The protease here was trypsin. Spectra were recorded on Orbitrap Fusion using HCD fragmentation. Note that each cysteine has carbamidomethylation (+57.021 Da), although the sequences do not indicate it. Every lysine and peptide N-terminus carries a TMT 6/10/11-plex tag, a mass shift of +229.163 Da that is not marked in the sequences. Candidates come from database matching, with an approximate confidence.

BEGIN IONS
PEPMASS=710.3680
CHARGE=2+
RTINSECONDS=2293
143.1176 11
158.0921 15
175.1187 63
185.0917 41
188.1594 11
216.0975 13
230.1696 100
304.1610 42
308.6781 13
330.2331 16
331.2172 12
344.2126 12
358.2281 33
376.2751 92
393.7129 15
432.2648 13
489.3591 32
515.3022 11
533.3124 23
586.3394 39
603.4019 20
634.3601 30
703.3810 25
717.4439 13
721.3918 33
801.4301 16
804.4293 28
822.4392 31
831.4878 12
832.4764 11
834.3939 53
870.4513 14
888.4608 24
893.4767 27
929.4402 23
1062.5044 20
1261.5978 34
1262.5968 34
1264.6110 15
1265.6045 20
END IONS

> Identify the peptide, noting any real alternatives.
#1 QLDSQSVEER	very high

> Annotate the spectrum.
| m/z | ion |
|---|---|
| 158.0921 | y1-NH3 |
| 175.1187 | y1 |
| 230.1696 | intact tag |
| 304.1610 | y2 |
| 330.2331 | a1 |
| 358.2281 | b1 |
| 586.3394 | b3 |
| 801.4301 | b5 |
| 834.3939 | y7 |
| 870.4513 | b6-H2O |
| 888.4608 | b6 |
| 1062.5044 | y9 |

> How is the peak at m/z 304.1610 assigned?
The peak at m/z 304.1610 is assigned to y2, which represents the last 2 residues (ER), charge 1+.

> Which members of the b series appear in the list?
b1, b3, b5 and b6.

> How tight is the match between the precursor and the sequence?
Using the theoretical m/z of 710.3675, one obtains an error of +0.7 ppm.